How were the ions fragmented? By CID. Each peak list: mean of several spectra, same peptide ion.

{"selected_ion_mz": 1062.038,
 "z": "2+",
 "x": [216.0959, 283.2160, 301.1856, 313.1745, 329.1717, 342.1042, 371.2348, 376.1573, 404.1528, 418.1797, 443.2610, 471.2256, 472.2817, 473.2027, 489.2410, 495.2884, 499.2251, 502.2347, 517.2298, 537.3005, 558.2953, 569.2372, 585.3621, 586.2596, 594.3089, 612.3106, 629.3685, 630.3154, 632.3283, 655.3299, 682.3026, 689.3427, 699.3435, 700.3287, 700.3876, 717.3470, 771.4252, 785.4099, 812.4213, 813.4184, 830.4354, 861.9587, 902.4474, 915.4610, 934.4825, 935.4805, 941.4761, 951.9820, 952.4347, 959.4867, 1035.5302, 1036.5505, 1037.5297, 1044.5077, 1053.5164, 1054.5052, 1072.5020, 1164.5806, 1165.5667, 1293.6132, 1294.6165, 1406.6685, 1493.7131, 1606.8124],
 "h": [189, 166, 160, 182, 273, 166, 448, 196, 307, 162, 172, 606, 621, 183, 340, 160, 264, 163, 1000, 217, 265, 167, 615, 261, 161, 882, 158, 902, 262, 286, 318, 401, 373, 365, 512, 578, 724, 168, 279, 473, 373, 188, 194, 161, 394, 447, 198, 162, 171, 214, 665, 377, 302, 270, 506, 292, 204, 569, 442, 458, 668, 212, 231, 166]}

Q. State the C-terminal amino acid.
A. Arginine, symbol R.

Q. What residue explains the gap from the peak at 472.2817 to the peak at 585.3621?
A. The distance between the peaks is 113.0804, which fits the residue mass of leucine or isoleucine (L/I), 113.0841.

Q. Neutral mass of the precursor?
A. Evaluating 2 × (m/z − 1.00728) gives 2122.061 Da.

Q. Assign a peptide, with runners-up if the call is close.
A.
* GMNTLLSLEETYADITPVR (99%)

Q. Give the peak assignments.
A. 216.0959 is int. NT, 329.1717 is int. NTL, 371.2348 is y3, 376.1573 is a4, 404.1528 is b4, 472.2817 is y4, 489.2410 is a5, 499.2251 is b5-H2O, 517.2298 is b5, 585.3621 is y5, 612.3106 is b6-H2O, 630.3154 is b6, 699.3435 is b7-H2O, 700.3287 is b7-NH3, 700.3876 is y6, 717.3470 is b7, 771.4252 is y7, 812.4213 is b8-H2O, 813.4184 is b8-NH3, 830.4354 is b8, 902.4474 is y16-NH3(2+), 934.4825 is y8, 935.4805 is y8+i, 941.4761 is b9-H2O, 959.4867 is b9, 1035.5302 is y9, 1036.5505 is y9+i, 1053.5164 is precursor-NH3(2+), 1164.5806 is y10, 1165.5667 is y10+i, 1293.6132 is y11, 1294.6165 is y11+i, 1493.7131 is y13, 1606.8124 is y14